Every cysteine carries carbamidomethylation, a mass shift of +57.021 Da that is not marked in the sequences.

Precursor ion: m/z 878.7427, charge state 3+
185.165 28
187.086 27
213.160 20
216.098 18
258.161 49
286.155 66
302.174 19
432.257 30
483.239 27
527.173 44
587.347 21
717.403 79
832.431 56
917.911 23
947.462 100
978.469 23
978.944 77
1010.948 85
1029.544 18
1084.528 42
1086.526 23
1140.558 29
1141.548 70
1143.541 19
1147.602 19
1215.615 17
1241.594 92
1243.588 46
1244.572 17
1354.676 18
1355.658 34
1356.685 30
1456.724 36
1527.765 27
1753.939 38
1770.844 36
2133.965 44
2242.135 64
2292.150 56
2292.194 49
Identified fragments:
y8: 947.462
y18++: 1010.948
y6: 717.403
y18-CH4SO++: 978.944
y10: 1141.548
b2: 286.155
y7: 832.431
a2: 258.161
y19: 2133.965
y9: 1084.528
y13: 1456.724
y12: 1355.658
y4: 432.257
y14: 1527.765
b4-H2O: 483.239
y16++: 917.911
int. NT: 216.098
Candidate: VWNTIGECM[+15.9949]ATLTGHN[+0.9840]DWVSAVR (prob. 0.95)
PTMs: oxidation on M9 and deamidation on N16 | Elemental formula: C113H172N32O37S2 | Monoisotopic mass: 2633.2003 Da | Mass error: +2.3 ppm | Explained intensity: 53% | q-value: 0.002 | Protein match: Small ribosomal subunit protein RACK1 (ASC1, P83774) | Taxon: Candida albicans | Measured neutral mass: 2633.206 Da | Residues whose order the peaks leave open: V1-W2, N3-T4, G6-E7, C8-M9, L12-T13, W18-V19, S20-R23

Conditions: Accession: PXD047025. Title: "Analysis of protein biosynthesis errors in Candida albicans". The analysed material came from Candida albicans. Sample details: strain: T0; genotype: wild type; material: cells; medium: YPD; time: exponential phase (OD 1.0-1.5). The proteins were cleaved with trypsin. What were the spectra measured on? Q Exactive.